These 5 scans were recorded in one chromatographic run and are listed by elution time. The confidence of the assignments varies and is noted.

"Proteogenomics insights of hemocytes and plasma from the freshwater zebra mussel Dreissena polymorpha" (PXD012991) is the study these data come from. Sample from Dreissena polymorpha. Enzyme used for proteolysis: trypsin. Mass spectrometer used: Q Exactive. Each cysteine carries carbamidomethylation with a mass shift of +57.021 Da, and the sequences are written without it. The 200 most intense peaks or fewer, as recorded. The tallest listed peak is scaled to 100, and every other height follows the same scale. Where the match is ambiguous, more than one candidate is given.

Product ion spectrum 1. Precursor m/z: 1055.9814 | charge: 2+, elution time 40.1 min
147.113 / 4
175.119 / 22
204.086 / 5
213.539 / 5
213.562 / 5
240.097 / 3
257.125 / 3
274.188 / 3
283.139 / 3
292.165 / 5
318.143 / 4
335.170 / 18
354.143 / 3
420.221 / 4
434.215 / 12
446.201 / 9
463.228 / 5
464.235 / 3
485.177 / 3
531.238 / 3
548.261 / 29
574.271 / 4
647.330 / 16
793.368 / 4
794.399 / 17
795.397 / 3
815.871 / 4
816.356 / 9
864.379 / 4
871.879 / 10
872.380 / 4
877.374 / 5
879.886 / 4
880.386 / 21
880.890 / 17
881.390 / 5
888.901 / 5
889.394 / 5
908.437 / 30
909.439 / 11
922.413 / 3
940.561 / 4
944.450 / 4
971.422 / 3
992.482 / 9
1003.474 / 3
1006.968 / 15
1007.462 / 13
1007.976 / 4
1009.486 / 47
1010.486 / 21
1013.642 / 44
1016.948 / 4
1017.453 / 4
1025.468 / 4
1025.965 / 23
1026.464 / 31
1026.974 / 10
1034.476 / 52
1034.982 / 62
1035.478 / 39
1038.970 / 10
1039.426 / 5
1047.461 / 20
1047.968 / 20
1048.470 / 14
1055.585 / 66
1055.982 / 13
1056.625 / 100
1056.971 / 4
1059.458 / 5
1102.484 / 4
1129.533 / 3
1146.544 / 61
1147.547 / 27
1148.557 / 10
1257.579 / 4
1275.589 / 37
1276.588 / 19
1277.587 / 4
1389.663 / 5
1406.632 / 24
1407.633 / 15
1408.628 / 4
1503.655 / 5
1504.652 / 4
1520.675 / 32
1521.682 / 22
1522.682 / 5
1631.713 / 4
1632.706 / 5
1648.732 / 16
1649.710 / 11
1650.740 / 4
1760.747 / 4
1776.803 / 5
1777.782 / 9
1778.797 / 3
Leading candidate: YK[+43.0058]QQNMEHTNFVNCVR (80%); else [+43.0058]-YKQQNMEHTNFVNCVR (10%)
Assignments for the first candidate: 175.119 [y1], 274.188 [y2], 434.215 [y3], 548.261 [y4], 647.330 [y5], 794.399 [y6], 908.437 [y7], 1009.486 [y8], 1146.544 [y9], 1275.589 [y10], 1406.632 [y11], 1520.675 [y12], 1648.732 [y13], 1776.803 [y14], 888.901 [y14 2+], 335.170 [b2], 463.228 [b3], 1102.484 [b8], 531.238 [y4-NH3], 1129.533 [y9-NH3], 1257.579 [y10-H2O], 1503.655 [y12-NH3], 1631.713 [y13-NH3], 815.871 [y13-H2O 2+], 816.356 [y13-NH3 2+], 879.886 [y14-H2O 2+], 880.386 [y14-NH3 2+], 318.143 [b2-NH3], 446.201 [b3-NH3], 1047.461 [precursor-NH3 2+], 1055.982 [precursor 2+], 257.125 [internal QQ], 464.235 [b3 isotope], 795.397 [y6 isotope], 880.890 [y14-NH3 2+ isotope], 881.390 [y14-NH3 2+ 2nd isotope], 889.394 [y14 2+ isotope], 909.439 [y7 isotope], 1010.486 [y8 isotope], 1047.968 [precursor-NH3 2+ isotope], 1048.470 [precursor-NH3 2+ 2nd isotope], 1147.547 [y9 isotope], 1148.557 [y9 2nd isotope], 1276.588 [y10 isotope], 1277.587 [y10 2nd isotope], 1407.633 [y11 isotope], 1408.628 [y11 2nd isotope], 1504.652 [y12-NH3 isotope], 1521.682 [y12 isotope], 1522.682 [y12 2nd isotope], 1632.706 [y13-NH3 isotope]

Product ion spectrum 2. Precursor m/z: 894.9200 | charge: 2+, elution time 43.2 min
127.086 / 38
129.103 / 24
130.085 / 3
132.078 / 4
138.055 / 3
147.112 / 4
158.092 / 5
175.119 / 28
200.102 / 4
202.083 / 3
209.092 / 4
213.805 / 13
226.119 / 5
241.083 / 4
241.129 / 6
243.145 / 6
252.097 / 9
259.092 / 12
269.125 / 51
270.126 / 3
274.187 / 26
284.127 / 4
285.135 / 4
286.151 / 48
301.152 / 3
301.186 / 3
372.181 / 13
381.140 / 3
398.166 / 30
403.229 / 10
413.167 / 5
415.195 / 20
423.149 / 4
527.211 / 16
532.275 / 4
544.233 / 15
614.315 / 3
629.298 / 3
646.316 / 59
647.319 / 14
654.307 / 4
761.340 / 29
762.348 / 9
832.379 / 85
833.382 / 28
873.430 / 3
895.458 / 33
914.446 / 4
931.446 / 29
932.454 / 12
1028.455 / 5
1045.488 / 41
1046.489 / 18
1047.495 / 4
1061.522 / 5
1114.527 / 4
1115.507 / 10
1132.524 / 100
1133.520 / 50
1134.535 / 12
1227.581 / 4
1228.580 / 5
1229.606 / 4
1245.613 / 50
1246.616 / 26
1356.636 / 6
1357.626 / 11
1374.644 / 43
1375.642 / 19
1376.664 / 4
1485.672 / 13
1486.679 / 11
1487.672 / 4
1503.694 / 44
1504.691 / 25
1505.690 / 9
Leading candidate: NK[+43.0058]EELSNVADNEEVR (90%)
Order not fixed by the main ion series: N1-K2
Assignments: 175.119 [y1], 274.187 [y2], 403.229 [y3], 532.275 [y4], 646.316 [y5], 761.340 [y6], 832.379 [y7], 931.446 [y8], 1045.488 [y9], 1132.524 [y10], 1245.613 [y11], 1374.644 [y12], 1503.694 [y13], 286.151 [b2], 415.195 [b3], 544.233 [b4], 629.298 [b11 2+], 158.092 [y1-NH3], 1028.455 [y9-NH3], 1114.527 [y10-H2O], 1115.507 [y10-NH3], 1227.581 [y11-H2O], 1228.580 [y11-NH3], 1356.636 [y12-H2O], 1357.626 [y12-NH3], 1485.672 [y13-H2O], 269.125 [b2-NH3], 398.166 [b3-NH3], 527.211 [b4-NH3], 202.083 [internal SN], 241.083 [internal EE-H2O], 259.092 [internal EE], 301.152 [internal K[+43.0058]E], 270.126 [b2-NH3 isotope], 647.319 [y5 isotope], 762.348 [y6 isotope], 833.382 [y7 isotope], 932.454 [y8 isotope], 1046.489 [y9 isotope], 1047.495 [y9 2nd isotope], 1133.520 [y10 isotope], 1246.616 [y11 isotope], 1375.642 [y12 isotope], 1486.679 [y13-H2O isotope], 1487.672 [y13-H2O 2nd isotope], 1504.691 [y13 isotope], 1505.690 [y13 2nd isotope]

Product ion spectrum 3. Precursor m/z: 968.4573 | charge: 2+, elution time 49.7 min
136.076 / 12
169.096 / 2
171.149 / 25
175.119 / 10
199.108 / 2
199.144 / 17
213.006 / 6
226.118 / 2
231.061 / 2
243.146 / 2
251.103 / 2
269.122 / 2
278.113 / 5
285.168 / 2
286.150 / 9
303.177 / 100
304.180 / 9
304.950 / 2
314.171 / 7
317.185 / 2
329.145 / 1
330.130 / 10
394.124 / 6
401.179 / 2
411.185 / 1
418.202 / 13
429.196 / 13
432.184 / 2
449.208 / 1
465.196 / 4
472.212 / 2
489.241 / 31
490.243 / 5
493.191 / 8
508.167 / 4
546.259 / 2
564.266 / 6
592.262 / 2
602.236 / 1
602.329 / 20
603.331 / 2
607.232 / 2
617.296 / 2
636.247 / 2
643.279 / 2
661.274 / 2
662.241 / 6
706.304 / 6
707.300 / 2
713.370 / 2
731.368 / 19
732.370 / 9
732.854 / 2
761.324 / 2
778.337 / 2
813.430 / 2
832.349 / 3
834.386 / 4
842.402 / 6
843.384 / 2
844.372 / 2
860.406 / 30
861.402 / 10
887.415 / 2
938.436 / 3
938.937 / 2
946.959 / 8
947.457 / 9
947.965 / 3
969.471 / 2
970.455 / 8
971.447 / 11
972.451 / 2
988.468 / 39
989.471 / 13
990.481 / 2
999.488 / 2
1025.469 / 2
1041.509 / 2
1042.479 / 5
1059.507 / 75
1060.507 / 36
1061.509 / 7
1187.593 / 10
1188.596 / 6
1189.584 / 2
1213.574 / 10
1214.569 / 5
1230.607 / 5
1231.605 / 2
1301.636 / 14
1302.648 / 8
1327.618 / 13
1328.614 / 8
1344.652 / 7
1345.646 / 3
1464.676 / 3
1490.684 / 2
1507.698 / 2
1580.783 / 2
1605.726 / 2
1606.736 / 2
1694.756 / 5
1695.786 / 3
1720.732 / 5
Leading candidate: VVDDYNK[+43.0058]AQEEIADQR (90%)
Order not fixed by the main ion series: none
Assignments: 175.119 [y1], 303.177 [y2], 418.202 [y3], 489.241 [y4], 602.329 [y5], 731.368 [y6], 860.406 [y7], 988.468 [y8], 1059.507 [y9], 1230.607 [y10], 1344.652 [y11], 199.144 [b2], 314.171 [b3], 429.196 [b4], 592.262 [b5], 706.304 [b6], 285.168 [y2-H2O], 286.150 [y2-NH3], 401.179 [y3-NH3], 472.212 [y4-NH3], 842.402 [y7-H2O], 843.384 [y7-NH3], 970.455 [y8-H2O], 971.447 [y8-NH3], 1042.479 [y9-NH3], 1213.574 [y10-NH3], 1327.618 [y11-NH3], 1490.684 [y12-NH3], 1605.726 [y13-NH3], 1720.732 [y14-NH3], 411.185 [b4-H2O], 171.149 [a2], 564.266 [a5], 231.061 [internal DD], 243.146 [internal K[+43.0058]A], 278.113 [internal YN], 329.145 [internal AQE], 330.130 [internal VDD], 394.124 [internal DDY], 493.191 [internal VDDY], 508.167 [internal DDYN], 136.076 [Imm-Y], 304.180 [y2 isotope], 490.243 [y4 isotope], 603.331 [y5 isotope], 732.370 [y6 isotope], 861.402 [y7 isotope], 972.451 [y8-NH3 isotope], 989.471 [y8 isotope], 990.481 [y8 2nd isotope], 1060.507 [y9 isotope], 1061.509 [y9 2nd isotope], 1214.569 [y10-NH3 isotope], 1231.605 [y10 isotope], 1328.614 [y11-NH3 isotope], 1345.646 [y11 isotope], 1606.736 [y13-NH3 isotope]

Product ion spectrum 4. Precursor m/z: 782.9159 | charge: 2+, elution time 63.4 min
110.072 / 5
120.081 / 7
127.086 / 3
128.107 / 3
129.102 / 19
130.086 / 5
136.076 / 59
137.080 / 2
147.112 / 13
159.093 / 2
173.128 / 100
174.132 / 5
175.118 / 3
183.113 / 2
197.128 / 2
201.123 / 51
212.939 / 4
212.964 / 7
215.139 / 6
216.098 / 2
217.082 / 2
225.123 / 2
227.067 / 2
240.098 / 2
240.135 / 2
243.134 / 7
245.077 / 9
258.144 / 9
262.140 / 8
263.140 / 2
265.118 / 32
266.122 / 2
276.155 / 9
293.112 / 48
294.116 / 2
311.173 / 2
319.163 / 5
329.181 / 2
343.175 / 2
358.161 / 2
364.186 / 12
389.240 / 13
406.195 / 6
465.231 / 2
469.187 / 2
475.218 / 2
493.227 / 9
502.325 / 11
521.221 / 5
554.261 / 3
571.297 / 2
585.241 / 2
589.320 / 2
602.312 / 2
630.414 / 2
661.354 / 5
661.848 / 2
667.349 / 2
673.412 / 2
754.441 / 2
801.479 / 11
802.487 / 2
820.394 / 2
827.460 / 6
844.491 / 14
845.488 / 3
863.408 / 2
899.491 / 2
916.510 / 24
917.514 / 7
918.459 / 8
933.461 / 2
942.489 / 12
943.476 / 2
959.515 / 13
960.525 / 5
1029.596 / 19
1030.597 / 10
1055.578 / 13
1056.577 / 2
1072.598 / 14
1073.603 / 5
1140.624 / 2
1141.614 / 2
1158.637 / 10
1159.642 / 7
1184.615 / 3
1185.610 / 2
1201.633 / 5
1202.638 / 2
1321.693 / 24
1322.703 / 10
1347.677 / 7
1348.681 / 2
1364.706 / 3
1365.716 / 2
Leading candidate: TVYELDGNK[+43.0058]LLEK (90%)
Order not fixed by the main ion series: T1-V2, G7-K9
Assignments: 147.112 [y1], 276.155 [y2], 389.240 [y3], 502.325 [y4], 844.491 [y7], 959.515 [y8], 1072.598 [y9], 1201.633 [y10], 1364.706 [y11], 201.123 [b2], 364.186 [b3], 493.227 [b4], 129.102 [y1-H2O], 130.086 [y1-NH3], 258.144 [y2-H2O], 827.460 [y7-NH3], 942.489 [y8-NH3], 1055.578 [y9-NH3], 1184.615 [y10-NH3], 1347.677 [y11-NH3], 183.113 [b2-H2O], 475.218 [b4-H2O], 173.128 [a2], 465.231 [a4], 215.139 [internal EL-CO], 225.123 [internal EL-H2O], 243.134 [internal EL], 263.140 [internal VY], 265.118 [internal YE-CO], 293.112 [internal YE], 358.161 [internal ELD], 406.195 [internal YEL], 521.221 [internal YELD], 136.076 [Imm-Y], 137.080 [Imm-Y isotope], 174.132 [a2 isotope], 266.122 [internal YE-CO isotope], 294.116 [internal YE isotope], 845.488 [y7 isotope], 960.525 [y8 isotope], 1056.577 [y9-NH3 isotope], 1073.603 [y9 isotope], 1185.610 [y10-NH3 isotope], 1202.638 [y10 isotope], 1348.681 [y11-NH3 isotope], 1365.716 [y11 isotope]

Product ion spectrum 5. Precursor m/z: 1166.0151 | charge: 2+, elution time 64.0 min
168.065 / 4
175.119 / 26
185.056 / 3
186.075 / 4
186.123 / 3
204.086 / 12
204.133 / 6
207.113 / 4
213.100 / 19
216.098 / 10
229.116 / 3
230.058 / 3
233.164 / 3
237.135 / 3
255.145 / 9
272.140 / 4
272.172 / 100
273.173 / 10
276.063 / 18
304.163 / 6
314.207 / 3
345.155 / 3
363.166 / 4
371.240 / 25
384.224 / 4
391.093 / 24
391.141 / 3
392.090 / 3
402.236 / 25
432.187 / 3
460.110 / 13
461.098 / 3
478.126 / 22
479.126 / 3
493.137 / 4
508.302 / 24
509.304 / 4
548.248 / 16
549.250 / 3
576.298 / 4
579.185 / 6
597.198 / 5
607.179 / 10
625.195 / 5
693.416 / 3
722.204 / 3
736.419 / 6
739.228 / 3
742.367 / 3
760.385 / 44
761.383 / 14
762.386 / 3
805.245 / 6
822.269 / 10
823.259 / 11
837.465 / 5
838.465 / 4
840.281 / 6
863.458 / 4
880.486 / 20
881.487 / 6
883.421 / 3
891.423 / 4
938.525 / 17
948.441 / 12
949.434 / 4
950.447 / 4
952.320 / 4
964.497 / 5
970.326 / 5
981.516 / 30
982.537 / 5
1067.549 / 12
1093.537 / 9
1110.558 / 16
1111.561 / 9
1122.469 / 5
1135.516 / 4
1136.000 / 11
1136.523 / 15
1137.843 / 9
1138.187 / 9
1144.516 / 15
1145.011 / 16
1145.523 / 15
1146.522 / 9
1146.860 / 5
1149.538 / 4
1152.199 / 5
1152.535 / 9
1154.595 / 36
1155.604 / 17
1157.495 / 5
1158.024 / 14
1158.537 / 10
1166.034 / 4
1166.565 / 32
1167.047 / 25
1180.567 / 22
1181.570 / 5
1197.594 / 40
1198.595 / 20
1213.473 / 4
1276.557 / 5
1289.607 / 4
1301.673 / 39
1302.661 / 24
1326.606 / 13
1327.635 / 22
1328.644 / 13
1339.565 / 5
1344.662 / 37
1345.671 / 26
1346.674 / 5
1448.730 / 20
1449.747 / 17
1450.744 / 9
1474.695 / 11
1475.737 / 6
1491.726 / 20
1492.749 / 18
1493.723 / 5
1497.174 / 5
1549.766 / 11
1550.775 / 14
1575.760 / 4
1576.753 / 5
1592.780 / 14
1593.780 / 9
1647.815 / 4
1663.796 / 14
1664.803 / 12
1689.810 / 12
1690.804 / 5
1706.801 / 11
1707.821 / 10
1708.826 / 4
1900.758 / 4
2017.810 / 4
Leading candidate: CDDSFNTFFSETGSGK[+43.0058]HVPR (90%)
Order not fixed by the main ion series: C1-D2, G13-S14, G15-K16
Assignments: 175.119 [y1], 272.172 [y2], 371.240 [y3], 508.302 [y4], 736.419 [y6], 880.486 [y8], 981.516 [y9], 1110.558 [y10], 1197.594 [y11], 1344.662 [y12], 1491.726 [y13], 1592.780 [y14], 1706.801 [y15], 276.063 [b2], 391.093 [b3], 478.126 [b4], 625.195 [b5], 739.228 [b6], 840.281 [b7], 255.145 [y2-NH3], 863.458 [y8-NH3], 964.497 [y9-NH3], 1093.537 [y10-NH3], 1180.567 [y11-NH3], 1327.635 [y12-NH3], 1474.695 [y13-NH3], 1575.760 [y14-NH3], 1689.810 [y15-NH3], 460.110 [b4-H2O], 607.179 [b5-H2O], 722.204 [b6-NH3], 822.269 [b7-H2O], 823.259 [b7-NH3], 970.326 [b8-NH3], 597.198 [a5], 1157.495 [precursor-NH3 2+], 216.098 [internal NT], 237.135 [internal HV], 345.155 [internal FNT-H2O], 363.166 [internal FNT], 273.173 [y2 isotope], 479.126 [b4 isotope], 509.304 [y4 isotope], 881.487 [y8 isotope], 1111.561 [y10 isotope], 1181.570 [y11-NH3 isotope], 1198.595 [y11 isotope], 1328.644 [y12-NH3 isotope], 1345.671 [y12 isotope], 1346.674 [y12 2nd isotope], 1576.753 [y14-NH3 isotope], 1593.780 [y14 isotope], 1690.804 [y15-NH3 isotope]